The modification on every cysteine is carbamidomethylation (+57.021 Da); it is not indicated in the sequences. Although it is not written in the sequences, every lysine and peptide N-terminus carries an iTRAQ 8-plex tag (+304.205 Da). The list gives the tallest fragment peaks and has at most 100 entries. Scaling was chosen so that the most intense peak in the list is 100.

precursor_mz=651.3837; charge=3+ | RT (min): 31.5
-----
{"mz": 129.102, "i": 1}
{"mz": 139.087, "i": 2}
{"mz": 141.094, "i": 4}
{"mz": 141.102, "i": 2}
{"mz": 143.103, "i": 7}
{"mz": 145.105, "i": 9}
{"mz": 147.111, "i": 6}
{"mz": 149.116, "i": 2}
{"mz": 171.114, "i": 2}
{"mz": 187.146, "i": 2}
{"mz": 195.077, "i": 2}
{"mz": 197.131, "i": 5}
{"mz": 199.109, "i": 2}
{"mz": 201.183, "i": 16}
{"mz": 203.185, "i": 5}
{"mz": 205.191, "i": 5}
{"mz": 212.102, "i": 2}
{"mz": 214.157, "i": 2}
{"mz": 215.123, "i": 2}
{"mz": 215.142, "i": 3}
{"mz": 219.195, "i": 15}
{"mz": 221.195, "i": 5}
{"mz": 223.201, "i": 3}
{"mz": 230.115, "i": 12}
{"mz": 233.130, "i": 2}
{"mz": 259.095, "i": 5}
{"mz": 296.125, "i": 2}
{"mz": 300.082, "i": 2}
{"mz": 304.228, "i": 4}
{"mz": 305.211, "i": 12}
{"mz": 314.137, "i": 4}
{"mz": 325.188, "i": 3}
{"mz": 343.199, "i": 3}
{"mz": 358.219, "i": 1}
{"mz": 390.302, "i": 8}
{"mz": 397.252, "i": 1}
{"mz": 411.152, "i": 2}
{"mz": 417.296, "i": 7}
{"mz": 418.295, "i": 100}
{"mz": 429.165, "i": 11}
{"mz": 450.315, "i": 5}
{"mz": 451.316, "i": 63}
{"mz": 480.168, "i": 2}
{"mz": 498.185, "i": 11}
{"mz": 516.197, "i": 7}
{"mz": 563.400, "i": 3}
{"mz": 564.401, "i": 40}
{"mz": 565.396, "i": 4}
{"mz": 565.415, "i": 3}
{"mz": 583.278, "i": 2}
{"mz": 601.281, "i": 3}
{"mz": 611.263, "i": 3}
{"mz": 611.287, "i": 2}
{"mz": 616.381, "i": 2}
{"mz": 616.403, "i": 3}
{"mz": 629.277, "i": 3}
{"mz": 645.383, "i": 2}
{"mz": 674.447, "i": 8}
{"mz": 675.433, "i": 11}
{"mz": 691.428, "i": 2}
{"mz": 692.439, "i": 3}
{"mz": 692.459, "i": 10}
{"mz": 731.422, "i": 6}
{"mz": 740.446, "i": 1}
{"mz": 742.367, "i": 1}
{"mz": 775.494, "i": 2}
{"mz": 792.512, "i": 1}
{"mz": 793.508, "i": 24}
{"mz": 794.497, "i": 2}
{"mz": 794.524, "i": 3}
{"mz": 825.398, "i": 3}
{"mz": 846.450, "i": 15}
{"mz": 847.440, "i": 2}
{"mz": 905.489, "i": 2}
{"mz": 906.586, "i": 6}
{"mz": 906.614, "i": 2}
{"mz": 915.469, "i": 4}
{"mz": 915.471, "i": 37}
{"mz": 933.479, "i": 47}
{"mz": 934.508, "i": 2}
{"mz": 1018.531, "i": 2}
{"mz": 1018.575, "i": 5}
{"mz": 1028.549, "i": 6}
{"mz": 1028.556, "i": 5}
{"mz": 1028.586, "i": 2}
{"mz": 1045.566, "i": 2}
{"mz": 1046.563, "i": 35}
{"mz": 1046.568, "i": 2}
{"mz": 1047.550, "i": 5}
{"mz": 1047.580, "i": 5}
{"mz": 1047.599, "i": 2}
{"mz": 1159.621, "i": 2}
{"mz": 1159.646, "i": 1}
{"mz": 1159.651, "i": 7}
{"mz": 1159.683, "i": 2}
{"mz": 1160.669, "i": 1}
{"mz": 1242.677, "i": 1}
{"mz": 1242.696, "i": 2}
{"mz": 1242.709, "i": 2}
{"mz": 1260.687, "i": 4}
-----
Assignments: {"y1+ +K": 451.32, "y2+ +I": 564.40, "y3+ +Q": 692.46, "y4+ +T": 793.51, "y4++": 397.25, "y5+ +L": 906.59, "b1+ +L": 418.30, "b3+ +PT": 616.40, "b4+ +D": 731.42, "b5+ +D": 846.45, "b6+ +S": 933.48, "b7+ +L": 1046.57, "b8+ +L": 1159.65, "b9+ +T": 1260.69, "y3-H2O+": 674.45, "y3-NH3+": 675.43, "y4-H2O+": 775.49, "b6-H2O+": 915.47, "b7-H2O+": 1028.56, "b9-H2O+": 1242.70, "a1+": 390.30, "a6+": 905.49, "a7+": 1018.58, "p-H2O+++": 645.38, "int PT-CO": 171.11, "int PT": 199.11, "int TQ-H2O": 212.10, "int TQ": 230.12, "int LTQ-H2O": 325.19, "int LTQ": 343.20, "int PTDDSL": 629.28, "tag ion": 305.21}
Top candidate: LPTDDSLLTQIK [very high]
Modified residues: only the fixed ones; Elemental formula: C73[13C]14H150N20[15N]2O27; Monoisotopic mass: 1951.1451 Da; Precursor error: -8.1 ppm; Explained intensity: 61%; Backbone bonds with an ion: 10 of 11; Source protein: Eukaryotic translation initiation factor 5A (IF5A, J7LMM2); Organism: Arachis hypogaea; Measured neutral mass: 1951.129 Da

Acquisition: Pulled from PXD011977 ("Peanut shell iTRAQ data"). Organism: Arachis hypogaea. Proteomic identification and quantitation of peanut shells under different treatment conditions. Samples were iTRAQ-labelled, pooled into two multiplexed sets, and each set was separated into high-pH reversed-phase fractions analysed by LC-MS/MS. Recorded for this sample: run type: fraction series; material: shell; extract: high-pH reversed-phase peptide fraction; itraq channels: mixed treatment conditions. Digestion of the proteins employed trypsin. MS/MS acquired on TripleTOF 5600.